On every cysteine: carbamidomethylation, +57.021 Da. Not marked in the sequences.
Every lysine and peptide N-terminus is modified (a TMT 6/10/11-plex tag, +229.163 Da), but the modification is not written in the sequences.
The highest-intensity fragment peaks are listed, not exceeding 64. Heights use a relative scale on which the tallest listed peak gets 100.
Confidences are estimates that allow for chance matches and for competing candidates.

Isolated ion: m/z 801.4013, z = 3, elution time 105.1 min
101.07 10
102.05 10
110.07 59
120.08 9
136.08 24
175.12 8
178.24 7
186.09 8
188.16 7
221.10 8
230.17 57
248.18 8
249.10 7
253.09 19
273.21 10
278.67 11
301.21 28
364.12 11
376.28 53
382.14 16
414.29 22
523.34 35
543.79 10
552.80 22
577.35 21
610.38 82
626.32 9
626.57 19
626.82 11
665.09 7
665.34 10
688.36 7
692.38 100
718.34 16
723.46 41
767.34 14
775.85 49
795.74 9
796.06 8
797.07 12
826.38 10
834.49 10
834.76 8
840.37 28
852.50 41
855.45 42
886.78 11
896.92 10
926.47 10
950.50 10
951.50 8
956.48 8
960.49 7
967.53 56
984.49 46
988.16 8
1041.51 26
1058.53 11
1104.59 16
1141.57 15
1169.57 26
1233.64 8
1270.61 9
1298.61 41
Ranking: {"ALYDYEGQEHDELSFK": "99%"}
Calculated monoisotopic mass: 2401.1844 Da; Precursor error: -0.9 ppm; Observed mass: 2401.182 Da; Residues the ladder does not order: none
Fragment assignments: 101.07 imm. Q, 102.05 imm. E, 110.07 imm. H, 120.08 imm. F, 136.08 imm. Y, 186.09 int GQ, 230.17 cleaved tag, 253.09 int HD, 273.21 a1, 301.21 b1, 364.12 int EHD-H2O, 376.28 y1, 382.14 int EHD, 414.29 b2, 523.34 y2, 543.79 y7-H2O(2+), 552.80 y7(2+), 577.35 b3, 610.38 y3, 692.38 b4, 718.34 b10(2+), 723.46 y4, 767.34 b11-NH3(2+), 775.85 b11(2+), 834.49 y5-H2O, 840.37 b12(2+), 852.50 y5, 855.45 b5, 896.92 b13(2+), 950.50 y6-NH3, 967.53 y6, 984.49 b6, 1041.51 b7, 1104.59 y7, 1141.57 a8, 1169.57 b8, 1233.64 y8, 1270.61 a9, 1298.61 b9

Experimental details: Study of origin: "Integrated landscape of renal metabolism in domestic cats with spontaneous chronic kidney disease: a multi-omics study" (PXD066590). Sample organism: Felis catus. Sample details: material: kidney medulla. The proteins had been digested by trypsin. The instrument used was Orbitrap Fusion Lumos.